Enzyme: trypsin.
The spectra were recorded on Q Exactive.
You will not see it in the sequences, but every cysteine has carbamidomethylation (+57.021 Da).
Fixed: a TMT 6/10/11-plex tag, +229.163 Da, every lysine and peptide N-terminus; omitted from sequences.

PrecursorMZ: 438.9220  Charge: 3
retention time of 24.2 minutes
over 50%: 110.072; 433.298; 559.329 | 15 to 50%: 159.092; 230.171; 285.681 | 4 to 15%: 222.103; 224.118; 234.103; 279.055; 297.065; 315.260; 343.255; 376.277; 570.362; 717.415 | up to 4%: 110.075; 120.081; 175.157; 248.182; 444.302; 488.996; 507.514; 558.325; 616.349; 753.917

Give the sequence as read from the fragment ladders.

Taking the precursor at m/z 438.9220 with its charge of 3+, we get a neutral mass of 1313.744 Da.

For the y series, read from the C-terminus and start from water plus a proton (19.018):
y1 376.277: +357.259 = K(+229.16)
y2 433.298: +57.021 = G
y3 570.362: +137.064 = H
Delta mass, final y ion to intact peptide (MH+): 744.39 = an unresolved gap

b series, read from the N-terminus, starting from a proton (1.007):
b1 343.255: +342.248 = L/I with the terminal +229.16
b2 444.302: +101.047 = T
b3 559.329: +115.027 = D

b 559.329 plus y 570.362 differs from the neutral mass plus two protons by 186.07 = W

Assigned peptide LTDWHGK, theoretical mass 1313.750 Da. Telling L from I takes more than these masses.

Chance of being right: 99%
Matched peaks: 376.28 y1 | 433.30 y2 | 570.36 y3 | 285.68 y3^2+ | 343.26 b1 | 444.30 b2 | 559.33 b3 | 315.26 a1 | 110.07 imm. H | 159.09 imm. W | 230.17 whole tag